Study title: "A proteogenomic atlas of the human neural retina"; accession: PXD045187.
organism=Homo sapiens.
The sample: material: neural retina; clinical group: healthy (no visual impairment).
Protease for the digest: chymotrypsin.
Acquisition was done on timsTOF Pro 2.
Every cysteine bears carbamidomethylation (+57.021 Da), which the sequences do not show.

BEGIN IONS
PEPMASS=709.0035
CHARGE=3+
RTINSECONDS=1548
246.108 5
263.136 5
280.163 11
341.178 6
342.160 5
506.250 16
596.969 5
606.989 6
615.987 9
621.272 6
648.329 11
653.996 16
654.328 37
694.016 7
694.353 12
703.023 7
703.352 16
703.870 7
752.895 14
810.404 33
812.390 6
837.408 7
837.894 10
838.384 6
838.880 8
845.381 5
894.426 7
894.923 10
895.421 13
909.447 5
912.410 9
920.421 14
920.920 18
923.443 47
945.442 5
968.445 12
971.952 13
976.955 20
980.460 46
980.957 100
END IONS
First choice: ATLSELHCDKLHVDPENF
Chance of being right: 0.99
Formula: C92H141N25O31S
Calculated monoisotopic mass: 2123.9946 Da
Intensity explained: 64%
Residues whose order the peaks leave open: A1-T2, S4-E5, L6-C8, D9-H12, P15-E16
Peak labels:
m/z 980.957: b(17)++ iso1
m/z 923.443: b(16)++
m/z 980.460: b(17)++
m/z 810.404: b(14)++
m/z 976.955: y(16)++
m/z 920.920: y(15)++ iso1
m/z 703.352: b(12)++
m/z 752.895: b(13)++
m/z 920.421: y(15)++
m/z 971.952: b(17)-NH3++
m/z 694.353: b(12)-H2O++
m/z 968.445: y(16)-NH3++
m/z 912.410: b(8)
m/z 894.426: b(8)-H2O
m/z 703.023: prec-H2O+++
m/z 621.272: y(5)
m/z 812.390: y(13)++